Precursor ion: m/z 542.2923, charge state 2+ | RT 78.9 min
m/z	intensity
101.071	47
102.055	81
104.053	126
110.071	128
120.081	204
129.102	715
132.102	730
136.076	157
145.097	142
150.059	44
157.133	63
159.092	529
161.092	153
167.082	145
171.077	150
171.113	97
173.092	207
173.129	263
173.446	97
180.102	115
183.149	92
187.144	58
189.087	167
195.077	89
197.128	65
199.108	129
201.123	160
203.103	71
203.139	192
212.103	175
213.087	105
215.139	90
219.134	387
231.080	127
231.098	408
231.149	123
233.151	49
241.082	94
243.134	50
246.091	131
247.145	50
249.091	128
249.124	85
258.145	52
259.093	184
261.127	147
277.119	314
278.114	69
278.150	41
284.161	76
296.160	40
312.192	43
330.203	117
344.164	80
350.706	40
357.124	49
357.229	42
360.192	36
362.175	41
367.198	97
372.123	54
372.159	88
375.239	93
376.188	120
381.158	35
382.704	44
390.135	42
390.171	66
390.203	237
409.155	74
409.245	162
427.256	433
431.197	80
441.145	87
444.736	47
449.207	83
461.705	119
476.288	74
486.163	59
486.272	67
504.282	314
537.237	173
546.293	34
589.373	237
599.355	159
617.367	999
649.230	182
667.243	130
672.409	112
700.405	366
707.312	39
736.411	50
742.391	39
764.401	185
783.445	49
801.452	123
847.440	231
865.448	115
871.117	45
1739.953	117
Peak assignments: y1 (132.102), y2 (219.134), b3 (375.239), b4 (504.282), b5 (617.367), b6 (764.401), b6++ (382.704), b7 (865.448), y2-H2O (201.123), y4-H2O (449.207), b3-H2O (357.229), b4-H2O (486.272), b5-H2O (599.355), b6-CH4SO (700.405), b7-CH4SO (801.452), b7-H2O (847.440), a4 (476.288), a5 (589.373), a6 (736.411), internal LM(+15.99)T-H2O (344.164), internal LM(+15.99)T (362.175), internal ELM(+15.99)-H2O (372.159), internal VFE (376.188), internal ELM(+15.99) (390.171), internal FEL (390.203), internal FELM(+15.99) (537.237), E immonium (102.055), M immonium (104.053), F immonium (120.081)
Match: KVFELM(+15.99)TSL (0.99)
Modifications: oxidation on M6; Formula: C49H82N10O15S; Theoretical neutral mass: 1082.5682 Da; Precursor mass error: +1.7 ppm; Cleavages seen: 6 of 8; From protein: Proteasome activator complex subunit 1 (PSME1, Q06323); Protein's organism: Homo sapiens; Measured neutral mass: 1082.570 Da; Order not shown by the fragments: K1-F3

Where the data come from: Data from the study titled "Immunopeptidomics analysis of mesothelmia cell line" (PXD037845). Sample origin: Homo sapiens. Peptides analyzed as is, no protease digest. Spectrometer: Orbitrap Fusion.